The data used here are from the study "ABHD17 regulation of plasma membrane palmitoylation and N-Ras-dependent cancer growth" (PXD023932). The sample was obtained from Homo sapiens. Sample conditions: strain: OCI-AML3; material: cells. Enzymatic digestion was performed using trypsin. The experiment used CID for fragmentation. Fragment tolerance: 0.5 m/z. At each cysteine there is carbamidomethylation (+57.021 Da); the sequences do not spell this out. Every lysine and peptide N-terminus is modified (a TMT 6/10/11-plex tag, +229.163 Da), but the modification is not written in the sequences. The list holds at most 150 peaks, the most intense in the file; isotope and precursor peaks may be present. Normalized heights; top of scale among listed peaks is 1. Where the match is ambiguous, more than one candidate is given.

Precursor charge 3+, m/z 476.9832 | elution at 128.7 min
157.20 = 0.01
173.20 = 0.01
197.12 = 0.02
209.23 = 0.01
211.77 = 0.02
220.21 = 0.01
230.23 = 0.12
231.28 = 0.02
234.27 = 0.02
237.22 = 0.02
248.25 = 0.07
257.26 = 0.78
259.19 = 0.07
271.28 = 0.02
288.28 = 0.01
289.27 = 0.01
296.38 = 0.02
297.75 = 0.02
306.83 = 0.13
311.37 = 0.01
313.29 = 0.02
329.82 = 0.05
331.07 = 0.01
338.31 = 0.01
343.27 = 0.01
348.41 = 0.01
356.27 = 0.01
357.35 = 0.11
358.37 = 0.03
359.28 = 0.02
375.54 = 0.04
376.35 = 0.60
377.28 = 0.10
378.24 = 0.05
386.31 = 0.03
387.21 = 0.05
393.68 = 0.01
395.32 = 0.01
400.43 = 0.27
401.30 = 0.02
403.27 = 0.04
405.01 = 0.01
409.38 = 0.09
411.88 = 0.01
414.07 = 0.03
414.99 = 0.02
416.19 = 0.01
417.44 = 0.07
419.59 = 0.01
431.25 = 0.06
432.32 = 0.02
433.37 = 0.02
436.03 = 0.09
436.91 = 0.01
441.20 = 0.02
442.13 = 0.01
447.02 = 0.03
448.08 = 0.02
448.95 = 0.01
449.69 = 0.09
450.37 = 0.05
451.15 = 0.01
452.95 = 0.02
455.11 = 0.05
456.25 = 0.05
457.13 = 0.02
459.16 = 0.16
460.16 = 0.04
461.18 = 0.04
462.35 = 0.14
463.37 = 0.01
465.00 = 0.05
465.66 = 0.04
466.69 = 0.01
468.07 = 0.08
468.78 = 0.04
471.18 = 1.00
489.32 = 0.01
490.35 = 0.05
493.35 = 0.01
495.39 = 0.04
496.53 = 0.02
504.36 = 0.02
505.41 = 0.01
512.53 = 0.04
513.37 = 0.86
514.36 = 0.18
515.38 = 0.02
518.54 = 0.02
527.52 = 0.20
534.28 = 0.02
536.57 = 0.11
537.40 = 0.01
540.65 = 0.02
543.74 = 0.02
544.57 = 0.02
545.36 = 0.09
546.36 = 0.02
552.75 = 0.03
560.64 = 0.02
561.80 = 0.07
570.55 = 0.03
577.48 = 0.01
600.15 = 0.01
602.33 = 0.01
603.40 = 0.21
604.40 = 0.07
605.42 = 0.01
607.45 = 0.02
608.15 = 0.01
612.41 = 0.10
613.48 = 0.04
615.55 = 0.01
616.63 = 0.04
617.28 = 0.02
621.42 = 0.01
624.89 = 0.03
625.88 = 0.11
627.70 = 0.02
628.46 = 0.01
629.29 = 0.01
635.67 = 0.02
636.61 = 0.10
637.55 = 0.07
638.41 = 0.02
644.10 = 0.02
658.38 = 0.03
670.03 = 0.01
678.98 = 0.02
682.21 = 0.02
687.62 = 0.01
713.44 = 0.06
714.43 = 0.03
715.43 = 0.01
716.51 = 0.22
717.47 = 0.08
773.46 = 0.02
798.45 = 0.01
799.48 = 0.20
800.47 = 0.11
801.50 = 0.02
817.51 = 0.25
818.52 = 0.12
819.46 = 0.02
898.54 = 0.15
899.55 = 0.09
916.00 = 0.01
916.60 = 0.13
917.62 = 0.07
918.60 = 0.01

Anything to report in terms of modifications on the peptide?
No, nothing to report.

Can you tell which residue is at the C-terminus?
K (lysine).

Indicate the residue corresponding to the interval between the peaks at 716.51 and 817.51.
Gap: 101.00 | Match: threonine (T) | Residue mass: 101.05

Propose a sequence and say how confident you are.
LFLLTVHK, 0.99

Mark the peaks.
257.26 is y2(2+), 306.83 is y3(2+), 357.35 is y4(2+), 376.35 is y1, 377.28 is y1 13C, 400.43 is b5-H2O(2+), 409.38 is b5(2+), 459.16 is b6(2+), 462.35 is a2, 471.18 is parent-H2O(3+), 490.35 is b2, 513.37 is y2, 514.36 is y2 13C, 527.52 is b7(2+), 603.40 is b3, 604.40 is b3 13C, 612.41 is y3, 613.48 is y3 13C, 713.44 is y4, 714.43 is y4 13C, 716.51 is b4, 717.47 is b4 13C, 799.48 is b5-H2O, 800.47 is b5-H2O 13C, 817.51 is b5, 818.52 is b5 13C, 916.60 is b6, 917.62 is b6 13C

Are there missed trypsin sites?
It has none.